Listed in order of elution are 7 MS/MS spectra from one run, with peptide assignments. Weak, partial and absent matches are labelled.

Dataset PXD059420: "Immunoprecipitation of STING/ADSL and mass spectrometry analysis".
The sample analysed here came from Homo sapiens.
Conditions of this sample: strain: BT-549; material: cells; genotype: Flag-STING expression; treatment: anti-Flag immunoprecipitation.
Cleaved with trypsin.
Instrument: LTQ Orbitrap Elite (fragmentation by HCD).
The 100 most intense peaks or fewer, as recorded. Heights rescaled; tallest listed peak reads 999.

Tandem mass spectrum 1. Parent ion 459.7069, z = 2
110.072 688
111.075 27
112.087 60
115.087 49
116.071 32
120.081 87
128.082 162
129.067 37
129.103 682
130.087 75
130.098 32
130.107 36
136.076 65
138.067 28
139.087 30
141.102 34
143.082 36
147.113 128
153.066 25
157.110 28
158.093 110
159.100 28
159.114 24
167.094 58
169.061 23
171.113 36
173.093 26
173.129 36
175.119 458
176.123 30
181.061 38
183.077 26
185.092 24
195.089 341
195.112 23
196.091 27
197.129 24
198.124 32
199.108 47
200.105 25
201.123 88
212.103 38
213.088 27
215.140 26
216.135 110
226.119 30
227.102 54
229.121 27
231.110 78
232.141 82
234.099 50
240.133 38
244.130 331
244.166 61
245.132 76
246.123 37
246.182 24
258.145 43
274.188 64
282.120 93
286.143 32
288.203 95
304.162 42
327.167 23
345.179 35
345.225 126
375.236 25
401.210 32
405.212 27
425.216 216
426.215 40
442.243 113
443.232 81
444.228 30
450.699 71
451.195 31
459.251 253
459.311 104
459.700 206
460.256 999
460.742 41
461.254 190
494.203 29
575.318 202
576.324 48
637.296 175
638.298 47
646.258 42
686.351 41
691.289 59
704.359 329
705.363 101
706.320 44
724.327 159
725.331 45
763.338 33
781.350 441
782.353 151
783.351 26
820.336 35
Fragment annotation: 175.119 y1 +R | 425.216 y3 +SY | 637.296 y5 +PD | 724.327 y6 +S | 781.350 y7 +G | 195.089 b2 +HG | 282.120 b3 +S | 494.203 b5 +PD | 157.110 y1-H2O | 158.093 y1-NH3 | 706.320 y6-H2O | 763.338 y7-H2O | 167.094 a2 | 450.699 prec-H2O++ | 451.195 prec-NH3++ | 110.072 imm H | 112.087 imm R-NH3 | 136.076 imm Y | 111.075 imm H isotope | 176.123 y1 isotope | 196.091 b2 isotope | 426.215 y3 isotope | 638.298 y5 isotope | 725.331 y6 isotope | 782.353 y7 isotope | 783.351 y7 2nd isotope
Assignment: HGSPDSYR (98%)
Modified residues: none; Molecular formula: C38H55N13O14; Share of listed intensity explained: 35%; Organism: Homo sapiens; Precursor neutral mass: 917.399 Da; Order not fixed by the main ion series: P4-D5, S6-Y7

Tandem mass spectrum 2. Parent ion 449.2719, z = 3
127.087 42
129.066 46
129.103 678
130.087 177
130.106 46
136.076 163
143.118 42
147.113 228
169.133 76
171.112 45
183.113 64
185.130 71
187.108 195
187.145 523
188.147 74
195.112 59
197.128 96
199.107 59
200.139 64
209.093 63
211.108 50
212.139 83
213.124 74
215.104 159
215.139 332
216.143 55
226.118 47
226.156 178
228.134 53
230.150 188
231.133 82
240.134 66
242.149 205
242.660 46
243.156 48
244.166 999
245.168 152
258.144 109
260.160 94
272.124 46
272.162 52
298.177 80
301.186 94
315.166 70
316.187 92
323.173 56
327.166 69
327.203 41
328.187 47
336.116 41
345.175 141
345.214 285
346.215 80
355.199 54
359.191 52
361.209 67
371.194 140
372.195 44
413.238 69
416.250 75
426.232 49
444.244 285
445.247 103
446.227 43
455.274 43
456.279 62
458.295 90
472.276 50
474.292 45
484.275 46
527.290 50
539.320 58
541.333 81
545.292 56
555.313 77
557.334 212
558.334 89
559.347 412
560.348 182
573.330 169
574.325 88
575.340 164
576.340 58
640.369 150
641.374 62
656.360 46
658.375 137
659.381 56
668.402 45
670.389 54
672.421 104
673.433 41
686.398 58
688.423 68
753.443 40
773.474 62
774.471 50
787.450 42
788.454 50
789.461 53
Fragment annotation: nothing assigned
Assignment: unknown
Precursor neutral mass: 1344.794 Da

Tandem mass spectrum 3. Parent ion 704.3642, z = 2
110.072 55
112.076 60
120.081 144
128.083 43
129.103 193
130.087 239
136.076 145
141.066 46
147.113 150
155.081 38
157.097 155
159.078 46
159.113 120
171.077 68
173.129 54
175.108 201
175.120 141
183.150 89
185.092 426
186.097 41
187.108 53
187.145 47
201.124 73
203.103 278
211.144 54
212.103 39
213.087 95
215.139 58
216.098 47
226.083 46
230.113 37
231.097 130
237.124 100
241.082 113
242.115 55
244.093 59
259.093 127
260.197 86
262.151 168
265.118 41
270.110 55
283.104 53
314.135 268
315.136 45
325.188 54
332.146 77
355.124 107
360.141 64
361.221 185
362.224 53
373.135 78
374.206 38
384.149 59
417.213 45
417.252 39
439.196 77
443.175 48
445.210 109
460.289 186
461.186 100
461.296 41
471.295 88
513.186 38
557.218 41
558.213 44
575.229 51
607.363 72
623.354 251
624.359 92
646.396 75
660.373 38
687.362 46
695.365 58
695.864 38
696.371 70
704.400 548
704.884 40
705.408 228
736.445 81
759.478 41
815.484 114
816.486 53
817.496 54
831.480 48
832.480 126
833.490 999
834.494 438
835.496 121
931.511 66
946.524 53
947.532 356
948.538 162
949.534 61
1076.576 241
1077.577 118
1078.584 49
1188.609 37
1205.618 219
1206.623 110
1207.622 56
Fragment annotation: 175.120 y1 +R | 262.151 y2 +S | 361.221 y3 +V | 460.289 y4 +V | 607.363 y5 +F | 833.490 y7 +P(ox)I | 417.252 y7++ | 947.532 y8 +N | 1076.576 y9 +E | 1205.618 y10 +E | 203.103 b2 +TT | 332.146 b3 +E | 461.186 b4 +E | 575.229 b5 +N | 815.484 y7-H2O | 185.092 b2-H2O | 314.135 b3-H2O | 443.175 b4-H2O | 557.218 b5-H2O | 175.108 a2 | 159.113 VS-CO internal | 187.108 VS internal | 213.087 TE-H2O internal | 216.098 EN-CO internal | 226.083 EN-H2O internal | 231.097 TE internal | 241.082 EE-H2O internal | 244.093 EN internal | 259.093 EE internal | 355.124 EEN-H2O internal | 360.141 TEE internal | 373.135 EEN internal | 374.206 P(ox)IF internal | 120.081 imm F | 186.097 b2-H2O isotope | 315.136 b3-H2O isotope | 362.224 y3 isotope | 461.296 y4 isotope | 816.486 y7-H2O isotope | 817.496 y7-H2O 2nd isotope | 834.494 y7 isotope | 835.496 y7 2nd isotope | 948.538 y8 isotope | 949.534 y8 2nd isotope | 1077.577 y9 isotope | 1078.584 y9 2nd isotope | 1206.623 y10 isotope | 1207.622 y10 2nd isotope
Assignment: TTEENP(ox)IFVVSR (45%)
Precursor neutral mass: 1406.714 Da

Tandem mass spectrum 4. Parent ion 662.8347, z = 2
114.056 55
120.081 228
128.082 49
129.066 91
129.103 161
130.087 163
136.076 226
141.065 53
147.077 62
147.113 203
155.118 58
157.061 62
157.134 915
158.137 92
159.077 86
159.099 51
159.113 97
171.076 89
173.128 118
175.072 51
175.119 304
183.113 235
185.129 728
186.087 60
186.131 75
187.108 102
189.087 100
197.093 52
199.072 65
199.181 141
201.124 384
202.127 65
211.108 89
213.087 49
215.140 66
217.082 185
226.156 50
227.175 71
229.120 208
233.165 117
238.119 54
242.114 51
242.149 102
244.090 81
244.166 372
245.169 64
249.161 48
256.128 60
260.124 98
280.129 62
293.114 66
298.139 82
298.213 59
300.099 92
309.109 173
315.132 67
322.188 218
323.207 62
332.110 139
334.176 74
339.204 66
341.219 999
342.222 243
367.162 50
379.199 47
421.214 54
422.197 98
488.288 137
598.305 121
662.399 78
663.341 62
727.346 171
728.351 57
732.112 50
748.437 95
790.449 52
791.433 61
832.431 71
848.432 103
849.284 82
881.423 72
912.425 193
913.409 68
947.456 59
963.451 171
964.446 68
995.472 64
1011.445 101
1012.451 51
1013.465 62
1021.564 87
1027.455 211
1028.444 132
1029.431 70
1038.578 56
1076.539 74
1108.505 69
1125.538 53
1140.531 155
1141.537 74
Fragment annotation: 175.119 y1 +R | 322.188 y2 +F | 598.305 y4 +LM(diox) | 727.346 y5 +E | 912.425 y7 +GQ | 1027.455 y8 +D | 1140.531 y9 +L | 185.129 b2 +AL | 298.213 b3 +L | 157.134 a2 | 315.132 GQE internal | 120.081 imm F | 158.137 a2 isotope | 186.131 b2 isotope | 728.351 y5 isotope | 1141.537 y9 isotope
Assignment: ALLDGQELM(diox)FR (90%)
Modified residues: dioxidation on M9; Molecular formula: C57H93N15O19S; Share of listed intensity explained: 29%; Organism: Homo sapiens; Precursor neutral mass: 1323.655 Da; Order not fixed by the main ion series: A1-L2, G5-Q6, L8-M9

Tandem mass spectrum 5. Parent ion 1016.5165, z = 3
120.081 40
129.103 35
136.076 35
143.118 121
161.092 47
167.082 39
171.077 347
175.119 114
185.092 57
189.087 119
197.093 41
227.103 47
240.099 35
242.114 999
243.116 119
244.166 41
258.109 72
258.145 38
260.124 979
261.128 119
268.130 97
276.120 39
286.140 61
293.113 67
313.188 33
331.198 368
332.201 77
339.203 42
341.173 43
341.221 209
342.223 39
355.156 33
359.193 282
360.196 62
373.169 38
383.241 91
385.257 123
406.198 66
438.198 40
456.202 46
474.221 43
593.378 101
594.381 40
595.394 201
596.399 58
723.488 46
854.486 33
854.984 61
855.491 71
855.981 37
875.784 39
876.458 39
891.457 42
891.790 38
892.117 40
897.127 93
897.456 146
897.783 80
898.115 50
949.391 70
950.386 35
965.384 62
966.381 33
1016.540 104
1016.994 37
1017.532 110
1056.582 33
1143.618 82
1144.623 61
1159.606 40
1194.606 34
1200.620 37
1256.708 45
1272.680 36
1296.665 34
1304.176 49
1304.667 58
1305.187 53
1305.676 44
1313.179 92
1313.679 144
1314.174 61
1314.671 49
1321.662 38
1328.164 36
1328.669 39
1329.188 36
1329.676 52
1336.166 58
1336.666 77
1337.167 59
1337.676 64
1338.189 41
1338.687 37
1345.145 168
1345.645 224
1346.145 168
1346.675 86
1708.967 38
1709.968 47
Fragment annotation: 175.119 y1 +R | 385.257 y3 +PL | 595.394 y5 +PL | 723.488 y6 +K | 1056.582 y9 +GM(ox)E | 1143.618 y10 +S | 1256.708 y11 +I | 1708.967 y15 | 854.984 y15++ | 1296.665 y23++ | 189.087 b2 +TS | 260.124 b3 +A | 359.193 b4 +V | 1336.166 y24-H2O++ | 171.077 b2-H2O | 242.114 b3-H2O | 161.092 a2 | 331.198 a4 | 167.082 PS-H2O internal | 185.092 PS internal | 227.103 EP internal | 240.099 QE-H2O internal | 258.109 QE internal | 258.145 EK internal | 268.130 PST-H2O internal | 276.120 STS internal | 286.140 PST internal | 373.169 PSTS internal | 474.221 PSTST internal | 243.116 b3-H2O isotope | 261.128 b3 isotope | 332.201 a4 isotope | 360.196 b4 isotope | 596.399 y5 isotope | 855.491 y15++ isotope | 1144.623 y10 isotope | 1336.666 y24-H2O++ isotope | 1337.167 y24-H2O++ 2nd isotope | 1337.676 y24-H2O++ 3rd isotope | 1709.968 y15 isotope
Assignment: TSAVPSTSTM(diox)SQEPELLISGM(ox)EKPLPLR (85%)
Modified residues: dioxidation on M10 and oxidation on M21; Molecular formula: C129H219N33O47S2; Share of listed intensity explained: 58%; Organism: Homo sapiens; Precursor neutral mass: 3046.528 Da; Order not fixed by the main ion series: T1-S2, S6-E13, P14-L17, G20-E22, P24-L25, P26-L27

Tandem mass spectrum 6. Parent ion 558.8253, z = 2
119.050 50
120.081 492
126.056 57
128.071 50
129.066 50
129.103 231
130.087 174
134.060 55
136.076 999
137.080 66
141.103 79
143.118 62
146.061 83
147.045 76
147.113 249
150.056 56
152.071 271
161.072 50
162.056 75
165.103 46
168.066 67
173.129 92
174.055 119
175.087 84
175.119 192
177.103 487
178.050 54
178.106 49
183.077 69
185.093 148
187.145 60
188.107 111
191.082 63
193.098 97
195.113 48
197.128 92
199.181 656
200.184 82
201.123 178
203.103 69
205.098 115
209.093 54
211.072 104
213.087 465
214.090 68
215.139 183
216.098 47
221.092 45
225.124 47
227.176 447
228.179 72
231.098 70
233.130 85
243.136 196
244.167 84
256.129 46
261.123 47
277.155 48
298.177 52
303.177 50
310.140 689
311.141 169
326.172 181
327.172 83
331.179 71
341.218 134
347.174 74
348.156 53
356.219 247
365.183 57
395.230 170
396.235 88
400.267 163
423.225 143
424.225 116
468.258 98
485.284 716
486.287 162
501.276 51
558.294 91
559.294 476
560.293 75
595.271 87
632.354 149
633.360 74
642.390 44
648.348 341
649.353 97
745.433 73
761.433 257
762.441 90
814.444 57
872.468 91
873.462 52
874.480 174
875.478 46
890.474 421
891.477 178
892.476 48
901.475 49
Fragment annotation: nothing assigned
Assignment: none found
Precursor neutral mass: 1115.636 Da

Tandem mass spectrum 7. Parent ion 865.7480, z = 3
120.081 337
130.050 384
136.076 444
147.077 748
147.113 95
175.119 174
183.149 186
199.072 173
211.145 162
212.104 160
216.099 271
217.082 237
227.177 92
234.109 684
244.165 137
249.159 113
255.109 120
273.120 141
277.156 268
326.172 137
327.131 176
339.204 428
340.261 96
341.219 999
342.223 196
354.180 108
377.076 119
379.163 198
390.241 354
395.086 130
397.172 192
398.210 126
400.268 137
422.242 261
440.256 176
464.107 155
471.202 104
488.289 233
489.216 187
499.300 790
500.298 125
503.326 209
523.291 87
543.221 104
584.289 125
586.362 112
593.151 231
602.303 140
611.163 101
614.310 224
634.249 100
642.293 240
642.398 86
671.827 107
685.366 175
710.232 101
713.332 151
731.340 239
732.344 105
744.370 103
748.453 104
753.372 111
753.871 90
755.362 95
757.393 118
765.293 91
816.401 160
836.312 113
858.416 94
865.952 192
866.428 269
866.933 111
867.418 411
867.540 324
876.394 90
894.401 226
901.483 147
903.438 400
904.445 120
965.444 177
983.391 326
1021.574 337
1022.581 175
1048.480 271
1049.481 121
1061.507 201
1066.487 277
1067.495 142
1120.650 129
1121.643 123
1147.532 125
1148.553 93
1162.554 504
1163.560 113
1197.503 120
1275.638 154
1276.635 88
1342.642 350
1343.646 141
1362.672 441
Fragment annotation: 147.077 y1 +Q | 234.109 y2 +S | 397.172 y3 +Y | 489.216 b5 | 602.303 b6 +L | 731.340 b7 +E | 894.401 b8 +Y | 965.444 b9 +A | 1066.487 b10 +T | 130.050 y1-NH3 | 216.099 y2-H2O | 217.082 y2-NH3 | 379.163 y3-H2O | 212.104 b3-H2O | 471.202 b5-H2O | 584.289 b6-H2O | 713.332 b7-H2O | 876.394 b8-H2O | 1048.480 b10-H2O | 339.204 PLQ internal | 120.081 imm F | 136.076 imm Y | 732.344 b7 isotope | 1049.481 b10-H2O isotope | 1067.495 b10 isotope
Assignment: AGTC(cam)VLEYATPLQTLFAM(ox)SQYSQ (95%)
Modified residues: carbamidomethylation on C4 and oxidation on M18; Molecular formula: C114H175N27O38S2; Share of listed intensity explained: 31%; Organism: Homo sapiens; Precursor neutral mass: 2594.222 Da; Order not fixed by the main ion series: A1-V5, P11-Q20